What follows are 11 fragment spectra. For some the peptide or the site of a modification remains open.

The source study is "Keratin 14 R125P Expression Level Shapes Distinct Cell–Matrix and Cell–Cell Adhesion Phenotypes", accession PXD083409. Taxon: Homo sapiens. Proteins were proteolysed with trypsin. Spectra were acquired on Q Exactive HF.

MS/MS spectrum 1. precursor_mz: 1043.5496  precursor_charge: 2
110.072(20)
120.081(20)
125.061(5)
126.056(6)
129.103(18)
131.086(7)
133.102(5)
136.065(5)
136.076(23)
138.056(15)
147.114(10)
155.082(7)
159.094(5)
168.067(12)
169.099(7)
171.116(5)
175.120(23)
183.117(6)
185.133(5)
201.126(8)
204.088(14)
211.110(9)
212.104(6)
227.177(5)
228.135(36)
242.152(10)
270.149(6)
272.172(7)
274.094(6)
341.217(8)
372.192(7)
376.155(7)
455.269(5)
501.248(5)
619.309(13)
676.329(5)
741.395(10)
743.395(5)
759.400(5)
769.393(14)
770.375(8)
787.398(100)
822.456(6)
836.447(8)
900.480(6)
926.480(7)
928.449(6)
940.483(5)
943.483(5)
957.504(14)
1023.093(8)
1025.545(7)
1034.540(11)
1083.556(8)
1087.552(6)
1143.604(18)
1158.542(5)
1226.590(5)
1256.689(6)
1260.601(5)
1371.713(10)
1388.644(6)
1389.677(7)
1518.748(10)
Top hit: VQLNLM(+15.99)DLVSGIPATQS(+27.99)QK (prob. 0.75); VQLNLM(+15.99)DLVSGIPAT(+27.99)QSQK (prob. 0.15)
What each peak is (best match): y7+ 787.40, b2+ 228.14, y1-H2O+ 129.10, y11+ 1143.60, y9+ 957.50, y7-H2O+ 769.39, y5+ 619.31, p-H2O++ 1034.54, int QL 242.15, y1+ 147.11, y13+ 1371.71, y14+ 1518.75, b2-NH3+ 211.11, b3+ 341.22, y7-NH3+ 770.38, y3-H2O+ 372.19, int LM(+15.99)D 376.16, b9-NH3+ 1025.55, int PA 169.10, y8+ 900.48, y12+ 1256.69, b8+ 943.48, y9-NH3+ 940.48, b4+ 455.27

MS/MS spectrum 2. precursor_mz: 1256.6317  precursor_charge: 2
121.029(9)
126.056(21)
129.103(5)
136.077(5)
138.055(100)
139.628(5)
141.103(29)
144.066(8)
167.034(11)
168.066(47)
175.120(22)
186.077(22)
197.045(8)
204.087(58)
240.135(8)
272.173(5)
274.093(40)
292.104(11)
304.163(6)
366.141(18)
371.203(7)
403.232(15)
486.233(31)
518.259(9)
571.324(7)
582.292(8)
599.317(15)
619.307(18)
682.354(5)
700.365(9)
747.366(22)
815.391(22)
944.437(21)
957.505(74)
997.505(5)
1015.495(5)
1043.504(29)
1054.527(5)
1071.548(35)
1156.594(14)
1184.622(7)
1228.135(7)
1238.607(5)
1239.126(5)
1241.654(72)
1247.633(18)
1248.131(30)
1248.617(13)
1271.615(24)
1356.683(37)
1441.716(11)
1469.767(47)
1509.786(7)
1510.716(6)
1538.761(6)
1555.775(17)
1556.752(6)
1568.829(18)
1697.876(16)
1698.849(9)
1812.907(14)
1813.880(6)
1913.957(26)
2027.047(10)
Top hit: K(+57.02)ANDITDEVLDGLNPIQTDVER (prob. 0.55); (+57.02)-KANDITDEVLDGLNPIQTDVER (prob. 0.15); none of these (prob. 0.30)
What each peak is (best match): y8+ 957.51, y11+ 1241.65, y13+ 1469.77, y12+ 1356.68, y9+ 1071.55, b4+ 486.23, p-NH3++ 1248.13, b9+ 1043.50, y17+ 1913.96, b11+ 1271.62, b7+ 815.39, y6+ 747.37, y1+ 175.12, b8+ 944.44, p-H2O++ 1247.63, y5+ 619.31, y14+ 1568.83, b14+ 1555.78, y15+ 1697.88, b5+ 599.32, y3+ 403.23, b10+ 1156.59, y16+ 1812.91, b13+ 1441.72, y18+ 2027.05, y4+ 518.26, b6+ 700.37, b2-NH3+ 240.14, b5-NH3+ 582.29, y10+ 1184.62, b3+ 371.20, a5+ 571.32, y2+ 304.16, y9-NH3+ 1054.53, b6-H2O+ 682.35

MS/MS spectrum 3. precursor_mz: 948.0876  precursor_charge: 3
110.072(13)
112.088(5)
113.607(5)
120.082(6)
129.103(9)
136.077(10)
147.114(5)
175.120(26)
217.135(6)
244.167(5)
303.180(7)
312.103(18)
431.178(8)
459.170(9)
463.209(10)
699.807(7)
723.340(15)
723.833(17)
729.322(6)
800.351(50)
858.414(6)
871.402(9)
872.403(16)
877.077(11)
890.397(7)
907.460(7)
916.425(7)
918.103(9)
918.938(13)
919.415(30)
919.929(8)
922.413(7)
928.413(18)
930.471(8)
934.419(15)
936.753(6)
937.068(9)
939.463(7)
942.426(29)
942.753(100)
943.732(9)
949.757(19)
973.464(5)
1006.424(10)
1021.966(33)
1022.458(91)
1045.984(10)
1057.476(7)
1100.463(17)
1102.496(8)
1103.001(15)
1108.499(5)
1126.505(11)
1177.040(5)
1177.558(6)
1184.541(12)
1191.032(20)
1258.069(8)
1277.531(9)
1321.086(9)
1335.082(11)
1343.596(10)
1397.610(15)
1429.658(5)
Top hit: no peptide assigned

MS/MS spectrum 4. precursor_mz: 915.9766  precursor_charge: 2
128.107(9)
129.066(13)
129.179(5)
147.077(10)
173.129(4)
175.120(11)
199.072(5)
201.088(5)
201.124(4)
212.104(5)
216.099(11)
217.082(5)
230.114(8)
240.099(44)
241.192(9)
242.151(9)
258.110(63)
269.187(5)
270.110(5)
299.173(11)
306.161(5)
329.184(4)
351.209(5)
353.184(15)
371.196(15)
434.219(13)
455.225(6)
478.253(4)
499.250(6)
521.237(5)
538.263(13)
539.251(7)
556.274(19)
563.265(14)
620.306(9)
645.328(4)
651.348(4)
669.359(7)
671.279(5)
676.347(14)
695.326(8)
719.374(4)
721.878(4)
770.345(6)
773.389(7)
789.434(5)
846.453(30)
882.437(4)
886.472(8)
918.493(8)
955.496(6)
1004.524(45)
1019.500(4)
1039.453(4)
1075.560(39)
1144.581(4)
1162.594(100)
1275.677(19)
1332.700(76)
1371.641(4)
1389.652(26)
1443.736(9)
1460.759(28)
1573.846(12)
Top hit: (+42.01)-SQLQGLSASAGLLEQMR (prob. 0.80); none of these (prob. 0.20)
What each peak is: y11+ 1162.59, y13+ 1332.70, b2+ 258.11, y9+ 1004.52, b2-H2O+ 240.10, y10+ 1075.56, y7+ 846.45, y14+ 1460.76, b5+ 556.27, y12+ 1275.68, b3+ 371.20, b3-H2O+ 353.18, y5+ 676.35, y4+ 563.27, int AG 129.07, b5-H2O+ 538.26, y3+ 434.22, y15+ 1573.85, int LQG 299.17, int SAG 216.10, y1+ 175.12, int QL 242.15, y14-NH3+ 1443.74, a2+ 230.11, b6+ 669.36, b5-NH3+ 539.25, b4+ 499.25, y6+ 789.43, y2+ 306.16, int LS 201.12, y11-H2O+ 1144.58, int GLSA 329.18, b6-H2O+ 651.35, y14-H2O++ 721.88, int LS-CO 173.13

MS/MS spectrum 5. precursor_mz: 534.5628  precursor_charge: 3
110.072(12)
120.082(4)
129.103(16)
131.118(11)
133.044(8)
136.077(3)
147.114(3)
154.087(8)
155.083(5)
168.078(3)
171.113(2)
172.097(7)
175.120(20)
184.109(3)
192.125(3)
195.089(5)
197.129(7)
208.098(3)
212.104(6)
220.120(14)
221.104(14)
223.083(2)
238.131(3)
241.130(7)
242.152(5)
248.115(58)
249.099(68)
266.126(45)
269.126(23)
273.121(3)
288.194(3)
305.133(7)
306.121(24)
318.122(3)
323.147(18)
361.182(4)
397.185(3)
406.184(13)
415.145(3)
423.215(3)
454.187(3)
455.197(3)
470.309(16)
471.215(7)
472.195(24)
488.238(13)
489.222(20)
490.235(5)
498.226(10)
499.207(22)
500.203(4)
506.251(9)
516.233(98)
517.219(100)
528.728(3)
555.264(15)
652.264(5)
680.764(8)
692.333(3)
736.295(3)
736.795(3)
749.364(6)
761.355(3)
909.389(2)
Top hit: LQGSC(+57.02)FC(+57.02)H(+57.02)GHADR (prob. 0.35); LQGSC(+57.02)FC(+57.02)HGH(+57.02)ADR (prob. 0.05); none of these (prob. 0.60)
What each peak is (best match): y5-H2O++ 269.13, y1+ 175.12, y5+ 555.26, imm. H 110.07, imm. C(cam) 133.04, y11++ 680.76, b2+ 242.15, y10++ 652.26, y3+ 361.18, imm. F 120.08, y2-NH3+ 273.12, y7++ 455.20, y8++ 528.73, y12-NH3++ 13C 736.80, y12-NH3++ 736.30, y7+ 909.39

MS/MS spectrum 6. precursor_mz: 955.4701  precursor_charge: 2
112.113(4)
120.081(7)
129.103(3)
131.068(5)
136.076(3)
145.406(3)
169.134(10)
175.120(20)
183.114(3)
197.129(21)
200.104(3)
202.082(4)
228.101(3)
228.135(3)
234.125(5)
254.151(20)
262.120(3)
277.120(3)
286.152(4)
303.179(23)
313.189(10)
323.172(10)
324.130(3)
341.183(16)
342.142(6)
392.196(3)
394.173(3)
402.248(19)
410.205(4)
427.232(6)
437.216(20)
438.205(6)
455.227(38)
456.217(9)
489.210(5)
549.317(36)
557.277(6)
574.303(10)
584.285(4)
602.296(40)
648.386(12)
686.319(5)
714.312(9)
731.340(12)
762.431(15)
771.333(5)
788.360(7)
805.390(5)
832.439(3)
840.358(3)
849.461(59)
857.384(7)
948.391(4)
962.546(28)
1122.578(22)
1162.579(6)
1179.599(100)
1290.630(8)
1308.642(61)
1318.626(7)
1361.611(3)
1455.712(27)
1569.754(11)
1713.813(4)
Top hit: (+26.02)-LGGSNFEGC(+57.02)ISNVFVQR (prob. 0.85); none of these (prob. 0.15)
Monoisotopic mass: 1908.9152 Da | Precursor mass error: +5.5 ppm
What each peak is: y10+ 1179.60, y11+ 1308.64, y7+ 849.46, b6+ 602.30, b5+ 455.23, y4+ 549.32, y8+ 962.55, y12+ 1455.71, y2+ 303.18, y9+ 1122.58, b2+ 197.13, y1+ 175.12, b3+ 254.15, b5-H2O+ 437.22, y3+ 402.25, b4+ 341.18, y6+ 762.43, y5+ 648.39, b7+ 731.34, y13+ 1569.75, a6+ 574.30, a2+ 169.13, b4-H2O+ 323.17, a4+ 313.19, b7-NH3+ 714.31, y11-H2O+ 1290.63, b8+ 788.36, imm. F 120.08, a5+ 427.23, b5-NH3+ 438.21, y10-NH3+ 1162.58, b8-NH3+ 771.33, int NF-CO 234.13, y2-NH3+ 286.15, b9+ 948.39, b6-H2O+ 584.29, a1+ 112.11, y15+ 1713.81, int SN 202.08, int NF 262.12, b13+ 1361.61, y7-NH3+ 832.44, int FE 277.12, int VQ 228.14

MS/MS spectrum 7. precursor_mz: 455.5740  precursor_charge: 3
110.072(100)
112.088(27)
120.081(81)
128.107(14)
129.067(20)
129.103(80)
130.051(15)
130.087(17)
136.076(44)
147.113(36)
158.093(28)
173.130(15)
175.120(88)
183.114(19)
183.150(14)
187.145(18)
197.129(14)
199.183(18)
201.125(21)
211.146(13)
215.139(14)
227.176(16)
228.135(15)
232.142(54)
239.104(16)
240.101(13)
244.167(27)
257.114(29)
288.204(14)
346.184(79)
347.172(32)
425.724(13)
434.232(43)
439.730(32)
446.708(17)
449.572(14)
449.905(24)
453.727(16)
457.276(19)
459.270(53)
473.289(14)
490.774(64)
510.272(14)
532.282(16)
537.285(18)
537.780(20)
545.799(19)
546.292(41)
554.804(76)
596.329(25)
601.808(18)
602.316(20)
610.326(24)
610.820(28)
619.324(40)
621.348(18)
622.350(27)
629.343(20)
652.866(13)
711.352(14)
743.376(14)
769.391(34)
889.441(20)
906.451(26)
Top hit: (+27.99)-VEQIRDHINGR (prob. 0.90)
Monoisotopic mass: 1363.6957 Da | Precursor mass error: +3.3 ppm
What each peak is: imm. H 110.07, y1+ 175.12, y3+ 346.18, y9++ 554.80, y8++ 490.77, y2+ 232.14, y4+ 459.27, y7++ 434.23, y9-NH3++ 546.29, y10++ 619.32, b6+ 769.39, y6-H2O++ 347.17, b2+ 257.11, y10-NH3++ 610.82, y1-NH3+ 158.09, imm. R-NH3 112.09, b7+ 906.45, y5+ 596.33, p-NH3+++ 449.91, y10-H2O++ 610.33, y9-H2O++ 545.80, b7++ 453.73, b2-H2O+ 239.10, int IN 228.14, b8++ 510.27, y6+ 711.35, p-H2O+++ 449.57, y7-NH3++ 425.72

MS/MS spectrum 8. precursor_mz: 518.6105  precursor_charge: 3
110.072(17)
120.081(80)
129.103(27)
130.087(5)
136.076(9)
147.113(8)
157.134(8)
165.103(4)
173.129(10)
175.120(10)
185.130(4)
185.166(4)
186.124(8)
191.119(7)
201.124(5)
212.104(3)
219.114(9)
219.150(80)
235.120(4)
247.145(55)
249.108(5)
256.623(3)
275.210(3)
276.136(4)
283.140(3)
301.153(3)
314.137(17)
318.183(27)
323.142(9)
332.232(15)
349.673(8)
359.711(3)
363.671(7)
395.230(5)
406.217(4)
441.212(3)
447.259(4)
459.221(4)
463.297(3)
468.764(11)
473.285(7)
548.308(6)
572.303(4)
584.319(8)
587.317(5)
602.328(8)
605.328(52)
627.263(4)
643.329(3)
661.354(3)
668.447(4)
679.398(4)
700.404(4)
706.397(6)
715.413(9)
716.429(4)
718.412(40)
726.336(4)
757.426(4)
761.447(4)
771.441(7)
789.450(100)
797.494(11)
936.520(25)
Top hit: HPS(-18.01)AHDVILEGAGLR (prob. 0.35); HPSAHD(-18.01)VILEGAGLR (prob. 0.05); none of these (prob. 0.60)
What each peak is (best match): b6++ 314.14, imm. H 110.07, y1+ 175.12, y7+ 715.41, y6+ 602.33, y6-H2O+ 584.32, b7++ 363.67, y5+ 473.29, b6+ 627.26, b2+ 235.12, b7+ 726.34, b5++ 256.62

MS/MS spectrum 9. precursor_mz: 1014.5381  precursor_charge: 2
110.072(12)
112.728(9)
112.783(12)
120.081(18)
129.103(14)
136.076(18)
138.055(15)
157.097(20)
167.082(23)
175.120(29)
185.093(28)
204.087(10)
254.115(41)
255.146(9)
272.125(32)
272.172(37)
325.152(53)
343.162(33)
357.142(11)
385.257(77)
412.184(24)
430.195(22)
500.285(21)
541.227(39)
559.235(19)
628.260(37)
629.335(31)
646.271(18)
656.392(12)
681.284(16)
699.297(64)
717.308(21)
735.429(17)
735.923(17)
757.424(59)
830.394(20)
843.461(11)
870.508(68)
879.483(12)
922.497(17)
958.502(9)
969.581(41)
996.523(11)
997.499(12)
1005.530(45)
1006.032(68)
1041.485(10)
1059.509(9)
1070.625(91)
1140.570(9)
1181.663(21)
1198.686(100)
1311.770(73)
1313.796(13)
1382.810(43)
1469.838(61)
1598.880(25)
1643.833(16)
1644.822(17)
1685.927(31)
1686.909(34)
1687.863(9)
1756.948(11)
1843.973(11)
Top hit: (+42.01)-AASASESALQTVIKEDLPR (prob. 0.90)
Monoisotopic mass: 2027.0535 Da | Precursor mass error: +4.0 ppm
What each peak is: y10+ 1198.69, y9+ 1070.63, y3+ 385.26, y11+ 1311.77, y7+ 870.51, p-NH3++ 1006.03, b8-H2O+ 699.30, y13+ 1469.84, y6+ 757.42, b4-H2O+ 325.15, p-H2O++ 1005.53, y12+ 1382.81, y8+ 969.58, b3-H2O+ 254.12, b6-H2O+ 541.23, b7-H2O+ 628.26, y2+ 272.17, b4+ 343.16, b3+ 272.13, y15+ 1685.93, y5+ 629.34, y1+ 175.12, b2+ 185.09, y14+ 1598.88, b5-H2O+ 412.18, b2-H2O+ 167.08, b5+ 430.20, y4+ 500.29, b8+ 717.31, y10-NH3+ 1181.66, a2+ 157.10, b9+ 830.39, b6+ 559.24, b7+ 646.27, y17++ 922.50, y13++ 735.43, b16+ 1643.83, y11++ 656.39, y15++ 843.46, y16+ 1756.95, y17+ 1843.97, b11-H2O+ 1041.49, y2-NH3+ 255.15, b11+ 1059.51

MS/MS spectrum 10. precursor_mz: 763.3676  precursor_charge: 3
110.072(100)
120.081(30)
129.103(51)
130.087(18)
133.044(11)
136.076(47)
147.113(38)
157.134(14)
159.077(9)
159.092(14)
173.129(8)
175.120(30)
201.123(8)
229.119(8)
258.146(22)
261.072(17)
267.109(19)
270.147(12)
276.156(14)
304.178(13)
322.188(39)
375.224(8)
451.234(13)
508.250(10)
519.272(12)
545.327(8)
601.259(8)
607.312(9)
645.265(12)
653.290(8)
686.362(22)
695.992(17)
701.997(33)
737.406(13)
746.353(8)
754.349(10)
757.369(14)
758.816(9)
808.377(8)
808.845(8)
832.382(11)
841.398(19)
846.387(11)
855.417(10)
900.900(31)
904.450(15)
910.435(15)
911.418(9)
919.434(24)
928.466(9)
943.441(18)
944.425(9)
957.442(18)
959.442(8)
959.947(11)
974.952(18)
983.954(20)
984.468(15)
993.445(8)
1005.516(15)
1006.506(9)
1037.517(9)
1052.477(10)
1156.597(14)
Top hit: ALHEGVGSGSGSPDGAVVQGLVEK with a calcium ion in place of two protons (+37.947 Da) (unlocalised) (prob. 0.90)
What each peak is: imm. H 110.07, y1-H2O+ 129.10, b3+ 322.19, y1+ 147.11, y22+++ 702.00, b20++ 900.90, y20++ 919.43, y2-H2O+ 258.15, y21++ 983.95, int HE 267.11, y18++ 841.40, y21-H2O++ 974.95, y1-NH3+ 130.09, b21++ 957.44, y20-H2O++ 910.44, y2+ 276.16, p-H2O+++ 757.37, a2+ 157.13, b3-H2O+ 304.18, b4+ 451.23, b14++ 645.27, y18-H2O++ 832.38, y22++ 1052.48, b5+ 508.25, b17++ 758.82, b6+ 607.31, int VE-CO 201.12, int VE 229.12, y3+ 375.22, y5+ 545.33

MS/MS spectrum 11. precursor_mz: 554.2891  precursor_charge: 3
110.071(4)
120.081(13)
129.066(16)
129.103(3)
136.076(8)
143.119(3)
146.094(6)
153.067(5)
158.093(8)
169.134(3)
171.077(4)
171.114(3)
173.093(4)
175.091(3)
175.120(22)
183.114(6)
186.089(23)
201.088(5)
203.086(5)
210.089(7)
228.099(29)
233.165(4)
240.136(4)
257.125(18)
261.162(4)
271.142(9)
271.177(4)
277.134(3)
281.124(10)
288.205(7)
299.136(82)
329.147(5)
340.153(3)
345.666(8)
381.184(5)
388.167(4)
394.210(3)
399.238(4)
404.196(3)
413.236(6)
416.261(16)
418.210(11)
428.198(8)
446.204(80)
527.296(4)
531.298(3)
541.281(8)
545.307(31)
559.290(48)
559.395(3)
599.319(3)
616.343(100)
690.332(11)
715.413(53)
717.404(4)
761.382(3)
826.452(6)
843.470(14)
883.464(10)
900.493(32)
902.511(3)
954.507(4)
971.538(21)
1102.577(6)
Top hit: (+42.01)-AGGAFLMAGQVAEQLR (prob. 0.85); none of these (prob. 0.15)
Monoisotopic mass: 1659.8403 Da | Precursor mass error: +3.1 ppm
What each peak is: y5+ 616.34, b4+ 299.14, b5+ 446.20, y6+ 715.41, b6+ 559.29, y8+ 900.49, y4+ 545.31, b3+ 228.10, int GQ 186.09, y1+ 175.12, y9+ 971.54, int AGQ 257.13, y3+ 416.26, int GA 129.07, y7+ 843.47, imm. F 120.08, a5+ 418.21, b7+ 690.33, b4-H2O+ 281.12, y8-NH3+ 883.46, a4+ 271.14, b5-H2O+ 428.20, b6-H2O+ 541.28, y1-NH3+ 158.09, y2+ 288.21, b3-H2O+ 210.09, y7-NH3+ 826.45, y10+ 1102.58, y7-H2O++ 413.24, int MA 203.09, b2-H2O+ 153.07, int AE 201.09, int AEQ 329.15, b2+ 171.08, int FL-CO 233.17, y9-NH3+ 954.51, int AE-CO 173.09, y2-NH3+ 271.18, int MAGQ 388.17, int FL 261.16, y3-NH3+ 399.24, y4-H2O+ 527.30, int MA-CO 175.09, y5-NH3+ 599.32, int VA-CO 143.12, int VA 171.11, a6+ 531.30